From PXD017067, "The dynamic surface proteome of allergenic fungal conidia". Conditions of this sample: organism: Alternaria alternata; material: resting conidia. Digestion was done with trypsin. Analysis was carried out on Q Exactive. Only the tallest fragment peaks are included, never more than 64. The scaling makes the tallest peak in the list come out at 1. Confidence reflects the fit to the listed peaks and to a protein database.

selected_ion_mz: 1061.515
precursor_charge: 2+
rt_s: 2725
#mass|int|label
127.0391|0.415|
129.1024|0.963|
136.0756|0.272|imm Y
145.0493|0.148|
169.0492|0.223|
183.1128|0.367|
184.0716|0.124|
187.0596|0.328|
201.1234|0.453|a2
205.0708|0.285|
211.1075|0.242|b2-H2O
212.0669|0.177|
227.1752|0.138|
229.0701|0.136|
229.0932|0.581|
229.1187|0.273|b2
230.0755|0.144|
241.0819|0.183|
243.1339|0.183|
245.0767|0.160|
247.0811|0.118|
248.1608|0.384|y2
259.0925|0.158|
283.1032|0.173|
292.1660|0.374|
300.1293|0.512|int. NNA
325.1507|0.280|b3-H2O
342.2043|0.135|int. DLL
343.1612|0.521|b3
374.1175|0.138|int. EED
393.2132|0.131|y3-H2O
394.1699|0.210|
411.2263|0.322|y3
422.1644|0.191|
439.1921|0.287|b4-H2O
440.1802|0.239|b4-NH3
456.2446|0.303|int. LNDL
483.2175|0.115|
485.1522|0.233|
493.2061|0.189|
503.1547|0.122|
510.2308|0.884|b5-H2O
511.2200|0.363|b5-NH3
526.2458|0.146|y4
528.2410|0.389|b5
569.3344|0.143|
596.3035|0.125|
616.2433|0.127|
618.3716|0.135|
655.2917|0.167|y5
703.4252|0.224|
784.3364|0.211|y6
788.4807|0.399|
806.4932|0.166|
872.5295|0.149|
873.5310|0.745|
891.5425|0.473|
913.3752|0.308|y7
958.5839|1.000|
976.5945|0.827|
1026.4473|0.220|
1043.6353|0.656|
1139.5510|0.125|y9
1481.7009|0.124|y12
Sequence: EVNNALNDLLIEEEDYKT - 99%
Molecular formula: C91H144N22O36
Calculated mass: 2121.0114 Da
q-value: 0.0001
Specificity: one end was not made by the enzyme